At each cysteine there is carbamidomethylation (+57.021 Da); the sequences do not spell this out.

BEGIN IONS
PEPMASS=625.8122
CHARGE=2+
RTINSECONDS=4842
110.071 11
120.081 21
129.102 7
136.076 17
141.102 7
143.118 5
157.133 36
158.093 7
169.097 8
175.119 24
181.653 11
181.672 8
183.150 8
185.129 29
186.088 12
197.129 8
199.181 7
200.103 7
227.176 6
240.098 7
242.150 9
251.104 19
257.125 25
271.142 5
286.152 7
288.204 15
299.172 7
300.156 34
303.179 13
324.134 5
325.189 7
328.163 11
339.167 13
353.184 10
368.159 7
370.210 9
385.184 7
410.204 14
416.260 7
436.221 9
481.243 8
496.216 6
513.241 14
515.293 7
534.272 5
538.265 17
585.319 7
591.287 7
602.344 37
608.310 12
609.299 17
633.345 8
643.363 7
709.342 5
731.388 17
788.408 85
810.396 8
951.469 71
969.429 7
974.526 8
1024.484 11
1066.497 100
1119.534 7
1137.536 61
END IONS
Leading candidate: IADYGEWLQR, confident, 99%
Modified residues: none
Molecular formula: C57H83N15O17
Theoretical neutral mass: 1249.6091 Da
Share of listed intensity explained: 56%
Backbone bonds with an ion: 9 of 9
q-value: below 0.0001
Source protein: Carboxylic acid reductase (car, Q50631)
Position in protein: 1082-1091
Protein's organism: Mycobacterium tuberculosis
Observed mass: 1249.610 Da
Order taken from the database: none
Ions assigned:
136.076: Y immonium
157.133: a2
158.093: y1-17
175.119: y1
185.129: b2
242.150: internal LQ
286.152: y2-17
300.156: b3
303.179: y2
416.260: y3
585.319: y4-17
602.344: y4
731.388: y5
788.408: y6
951.469: y7
1066.497: y8
1119.534: y9-18
1137.536: y9

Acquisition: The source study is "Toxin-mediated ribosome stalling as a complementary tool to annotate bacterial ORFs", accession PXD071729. Organism of origin: Mycobacterium tuberculosis H37Rv. The enzyme used for digestion was trypsin. Instrument = Orbitrap Eclipse.